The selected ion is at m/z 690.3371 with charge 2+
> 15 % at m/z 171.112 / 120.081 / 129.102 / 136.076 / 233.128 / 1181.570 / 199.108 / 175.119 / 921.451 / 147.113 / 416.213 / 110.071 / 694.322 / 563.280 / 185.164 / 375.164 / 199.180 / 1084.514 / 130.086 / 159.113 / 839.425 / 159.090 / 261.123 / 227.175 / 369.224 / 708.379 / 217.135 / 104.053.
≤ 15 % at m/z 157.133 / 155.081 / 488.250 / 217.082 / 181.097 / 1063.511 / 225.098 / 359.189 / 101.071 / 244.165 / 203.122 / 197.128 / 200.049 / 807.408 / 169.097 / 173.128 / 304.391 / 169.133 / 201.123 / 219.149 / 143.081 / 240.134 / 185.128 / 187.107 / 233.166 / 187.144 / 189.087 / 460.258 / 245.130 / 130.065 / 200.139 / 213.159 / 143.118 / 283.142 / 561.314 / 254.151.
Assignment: PTPYNIMFGPDK, probability 99%
Molecular formula: C64H94N14O18S
Calculated mass: 1378.6591 Da
Mass error: +0.4 ppm
From protein: Calreticulin (PCOR1329_LOCUS48656, A0ABN9UHU1)
Specificity: one end was not made by the enzyme
Stretches of unproven order: P1-T2, P10-D11
What each peak is: 171.112 -> a2 | 120.081 -> imm F | 129.102 -> y1-H2O | 136.076 -> imm Y | 233.128 -> internal PY-CO | 1181.570 -> y10 | 199.108 -> b2 | 921.451 -> y8 | 147.113 -> y1 | 416.213 -> y4 | 694.322 -> y6 | 563.280 -> y5 | 375.164 -> internal PYN | 1084.514 -> y9 | 130.086 -> y1-NH3 | 261.123 -> internal PY | 217.135 -> internal IM-CO | 104.053 -> imm M | 155.081 -> internal GP | 488.250 -> internal PYNI | 181.097 -> b2-H2O | 359.189 -> y3 | 807.408 -> y7 | 245.130 -> internal IM

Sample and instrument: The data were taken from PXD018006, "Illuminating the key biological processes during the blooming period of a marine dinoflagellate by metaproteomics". Sample organism: Prorocentrum donghaiense. Conditions of this sample: material: cells (field phytoplankton); setting: coastal sea, dinoflagellate bloom area; extract: tryptic peptides, high-pH reversed-phase fraction. The proteins were cleaved with trypsin. Instrument used: Q Exactive HF. Fragmentation used: HCD.